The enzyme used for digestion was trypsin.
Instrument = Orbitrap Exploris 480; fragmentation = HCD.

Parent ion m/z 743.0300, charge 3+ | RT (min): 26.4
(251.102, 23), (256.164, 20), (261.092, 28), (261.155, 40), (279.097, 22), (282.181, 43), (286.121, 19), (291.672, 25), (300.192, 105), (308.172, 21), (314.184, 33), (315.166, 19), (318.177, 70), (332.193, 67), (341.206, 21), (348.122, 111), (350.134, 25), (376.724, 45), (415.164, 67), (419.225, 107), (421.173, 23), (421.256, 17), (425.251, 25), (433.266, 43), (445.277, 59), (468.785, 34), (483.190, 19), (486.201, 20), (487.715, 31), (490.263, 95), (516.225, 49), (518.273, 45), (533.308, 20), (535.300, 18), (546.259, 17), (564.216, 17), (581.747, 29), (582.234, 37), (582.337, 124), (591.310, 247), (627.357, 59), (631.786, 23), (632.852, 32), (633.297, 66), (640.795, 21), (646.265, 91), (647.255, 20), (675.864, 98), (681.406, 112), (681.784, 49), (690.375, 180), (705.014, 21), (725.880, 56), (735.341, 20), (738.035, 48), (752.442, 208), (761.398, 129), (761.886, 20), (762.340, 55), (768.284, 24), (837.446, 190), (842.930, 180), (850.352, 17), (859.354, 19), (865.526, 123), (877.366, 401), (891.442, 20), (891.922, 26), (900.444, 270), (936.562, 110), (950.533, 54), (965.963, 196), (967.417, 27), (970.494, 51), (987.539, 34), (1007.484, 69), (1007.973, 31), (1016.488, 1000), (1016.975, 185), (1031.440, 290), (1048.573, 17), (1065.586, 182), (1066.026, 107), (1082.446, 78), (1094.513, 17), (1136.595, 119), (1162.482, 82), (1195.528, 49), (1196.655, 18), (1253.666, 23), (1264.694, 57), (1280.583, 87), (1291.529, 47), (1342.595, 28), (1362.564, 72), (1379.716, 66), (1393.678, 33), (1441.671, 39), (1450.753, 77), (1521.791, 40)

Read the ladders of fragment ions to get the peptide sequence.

Precursor record: m/z 743.0300 | charge 3+ | neutral mass 2226.068 Da.

Starting from water plus a proton (19.018), the y series reads from the C-terminus:
y? 332.193: +313.175 = residues left unassigned
y? 445.277: +113.084 = L/I
y? 582.337: +137.060 = H
y? 681.406: +99.069 = V
y? 752.442: +71.036 = A
y? 865.526: +113.084 = L/I
y? 936.562: +71.036 = A
y? 1196.655: +260.093 = a gap that may be E + M (this step gives no order)
y? 1253.666: +57.011 = G
Mass difference, last y ion to MH+: 973.41 = residues left unassigned

Beginning at a proton (1.007), read the b ions from the N-terminus:
b? 518.273: +517.266 = residues left unassigned
b? 633.297: +115.024 = D
b? 762.340: +129.043 = E
b? 877.366: +115.026 = D
b? 1031.440: +154.074 = a gap that may be G + P (this step gives no order)
b? 1162.482: +131.042 = M
b? 1291.529: +129.047 = E
b? 1362.564: +71.035 = A

The complement of y 1253.666 lies 97.05 from b 877.366: P

Reading, N- to C-terminus: <gap 517.266>DEDPGMEALAVHL<gap 313.175> (unresolved stretches are given as masses). Read L as L or I.

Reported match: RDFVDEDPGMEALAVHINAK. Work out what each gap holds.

RDFV weighs 517.265, for the gap of 517.266.
NAK weighs 313.175, for the gap of 313.175.
The peptide's calculated mass is 2226.074 Da.

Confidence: 0.99
Explained peaks: int. ALA = 256.164; int. PGM = 286.121; y5^2 = 291.672; int. AVH = 308.172; y3-H2O = 314.184; y3-NH3 = 315.166; y3 = 332.193; y6^2 = 341.206; y7^2 = 376.724; int. PGME = 415.164; int. LAVH = 421.256; y8^2 = 433.266; y4 = 445.277; y9^2 = 468.785; int. PGMEA = 486.201; b8^2 = 487.715; b9^2 = 516.225; b4 = 518.273; y10^2 = 533.308; b10^2 = 581.747; y5 = 582.337; b5 = 633.297; b11^2 = 646.265; y13^2 = 675.864; y6 = 681.406; b12^2 = 681.784; y7 = 752.442; b6 = 762.340; b7-H2O = 859.354; y8 = 865.526; b7 = 877.366; y9 = 936.562; b9 = 1031.440; y10-NH3 = 1048.573; b10 = 1162.482; y11 = 1196.655; y12 = 1253.666; b11 = 1291.529; b12 = 1362.564